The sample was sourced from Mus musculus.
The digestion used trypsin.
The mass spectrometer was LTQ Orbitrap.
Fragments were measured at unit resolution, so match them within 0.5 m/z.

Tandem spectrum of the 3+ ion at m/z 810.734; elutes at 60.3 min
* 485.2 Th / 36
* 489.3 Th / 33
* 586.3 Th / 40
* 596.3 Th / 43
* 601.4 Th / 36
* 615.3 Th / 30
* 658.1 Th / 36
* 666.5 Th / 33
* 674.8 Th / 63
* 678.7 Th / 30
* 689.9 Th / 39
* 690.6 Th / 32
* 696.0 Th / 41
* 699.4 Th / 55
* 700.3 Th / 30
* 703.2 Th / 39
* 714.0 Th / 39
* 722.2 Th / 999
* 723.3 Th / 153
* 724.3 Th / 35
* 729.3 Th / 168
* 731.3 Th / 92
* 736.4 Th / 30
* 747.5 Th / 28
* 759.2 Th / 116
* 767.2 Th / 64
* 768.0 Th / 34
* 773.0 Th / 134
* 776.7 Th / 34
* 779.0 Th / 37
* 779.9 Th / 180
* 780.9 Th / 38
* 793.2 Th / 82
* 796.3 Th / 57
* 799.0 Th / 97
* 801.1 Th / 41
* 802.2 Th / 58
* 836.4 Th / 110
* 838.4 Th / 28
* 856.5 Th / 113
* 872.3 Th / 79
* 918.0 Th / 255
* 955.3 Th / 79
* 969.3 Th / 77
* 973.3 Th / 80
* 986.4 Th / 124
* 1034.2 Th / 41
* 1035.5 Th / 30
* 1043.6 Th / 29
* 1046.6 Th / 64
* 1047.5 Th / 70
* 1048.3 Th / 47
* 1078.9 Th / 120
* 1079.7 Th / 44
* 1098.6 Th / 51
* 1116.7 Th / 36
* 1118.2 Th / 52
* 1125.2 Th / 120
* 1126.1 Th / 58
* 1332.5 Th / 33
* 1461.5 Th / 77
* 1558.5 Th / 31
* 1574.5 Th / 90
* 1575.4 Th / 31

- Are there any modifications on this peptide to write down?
  Yes - carbamidomethylation on C2, a heavy SILAC label on K14 and a heavy SILAC label on R21.

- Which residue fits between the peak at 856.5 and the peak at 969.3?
  Taking the difference yields 112.8, in agreement with leucine or isoleucine (L/I), residue mass 113.1.

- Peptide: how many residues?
  21 residues.

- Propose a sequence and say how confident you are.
  IC[Carbamidomethyl]ANHYITPMMELK[Label:13C(6)]PNAGSDR[Label:13C(6)] (confidence 99%)

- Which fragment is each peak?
  722.2	y7
856.5	y8
969.3	y9
485.2	y9²⁺
1098.6	y10
615.3	y11²⁺
729.3	y13²⁺
779.9	y14²⁺
836.4	y15²⁺
918.0	y16²⁺
986.4	y17²⁺
1043.6	y18²⁺
1078.9	y19²⁺
773.0	y20³⁺
759.2	b6
872.3	b7
973.3	b8
601.4	b10²⁺
1332.5	b11
1461.5	b12
731.3	b12²⁺
1574.5	b13
1125.2	b20²⁺
838.4	y8-H2O
955.3	b8-H2O
723.3	y7 13C
1575.4	b13 13C

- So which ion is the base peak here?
  m/z 722.2 is due to y7, that is, the last 7 residues (PNAGSDR), charge 1+.

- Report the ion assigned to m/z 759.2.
  The peak at m/z 759.2 is assigned to b6, which represents the first 6 residues (ICANHY), charge 1+.